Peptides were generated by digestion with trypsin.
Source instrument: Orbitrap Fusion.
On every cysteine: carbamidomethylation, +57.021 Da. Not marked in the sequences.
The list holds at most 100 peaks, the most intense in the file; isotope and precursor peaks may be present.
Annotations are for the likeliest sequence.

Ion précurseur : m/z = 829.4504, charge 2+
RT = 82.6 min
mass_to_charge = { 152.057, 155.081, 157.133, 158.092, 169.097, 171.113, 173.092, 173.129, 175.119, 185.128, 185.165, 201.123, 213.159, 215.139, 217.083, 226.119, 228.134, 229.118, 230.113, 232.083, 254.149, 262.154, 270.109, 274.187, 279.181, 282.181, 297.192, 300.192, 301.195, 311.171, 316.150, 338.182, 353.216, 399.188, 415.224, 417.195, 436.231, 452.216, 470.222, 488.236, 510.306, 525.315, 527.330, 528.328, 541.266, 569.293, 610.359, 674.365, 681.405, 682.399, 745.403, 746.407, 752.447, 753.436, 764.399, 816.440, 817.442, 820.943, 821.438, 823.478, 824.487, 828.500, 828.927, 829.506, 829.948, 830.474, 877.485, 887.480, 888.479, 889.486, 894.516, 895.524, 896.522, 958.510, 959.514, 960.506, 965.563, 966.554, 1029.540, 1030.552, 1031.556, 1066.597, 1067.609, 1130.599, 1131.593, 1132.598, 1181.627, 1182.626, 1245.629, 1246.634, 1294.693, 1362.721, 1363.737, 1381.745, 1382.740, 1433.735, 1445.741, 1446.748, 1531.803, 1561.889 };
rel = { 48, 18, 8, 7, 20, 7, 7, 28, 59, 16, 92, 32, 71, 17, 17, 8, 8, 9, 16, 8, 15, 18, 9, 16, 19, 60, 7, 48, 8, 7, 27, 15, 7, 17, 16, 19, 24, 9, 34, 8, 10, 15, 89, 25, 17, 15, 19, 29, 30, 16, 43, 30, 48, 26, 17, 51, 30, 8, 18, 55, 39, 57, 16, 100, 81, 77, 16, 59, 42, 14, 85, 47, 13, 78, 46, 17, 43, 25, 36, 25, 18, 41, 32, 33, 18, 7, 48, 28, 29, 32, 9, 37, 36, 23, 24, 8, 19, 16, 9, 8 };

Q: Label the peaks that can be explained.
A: y1 +R = 175.119, y2 +V = 274.187, y5 +PGV = 527.330, y6 +M(+15.99) = 674.365, y7 +A = 745.403, y8 +A = 816.440, y9 +A = 887.480, y10 +A = 958.510, y12 +TA = 1130.599, y13 +D = 1245.629, y15 +SL = 1445.741, b2 +IV = 213.159, b3 +S = 300.192, y1-NH3 = 158.092, y5-NH3 = 510.306, y7-CH4SO = 681.405, y9-CH4SO = 823.478, y10-CH4SO = 894.516, y12-CH4SO = 1066.597, y13-CH4SO = 1181.627, y15-CH4SO = 1381.745, y16-NH3++ = 764.399, b3-H2O = 282.181, a2 = 185.165, prec-NH3++ = 820.943, int. PGV = 254.149, int. SLD = 316.150, int. PGVV = 353.216, int. SLDT = 417.195, b3 isotope = 301.195, y5 isotope = 528.328, y7 isotope = 746.407, y8 isotope = 817.442, y9-CH4SO isotope = 824.487, y9 isotope = 888.479, y9 2nd isotope = 889.486, y10-CH4SO isotope = 895.524, y10-CH4SO 2nd isotope = 896.522, y10 isotope = 959.514, y12-CH4SO isotope = 1067.609, y12 isotope = 1131.593, y12 2nd isotope = 1132.598, y13-CH4SO isotope = 1182.626, y13 isotope = 1246.634, y15-CH4SO isotope = 1382.740, y15 isotope = 1446.748

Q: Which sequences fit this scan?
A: IVSLDTAAAAAM(+15.99)PGVVR
Confidence: almost certain
Could also be: none found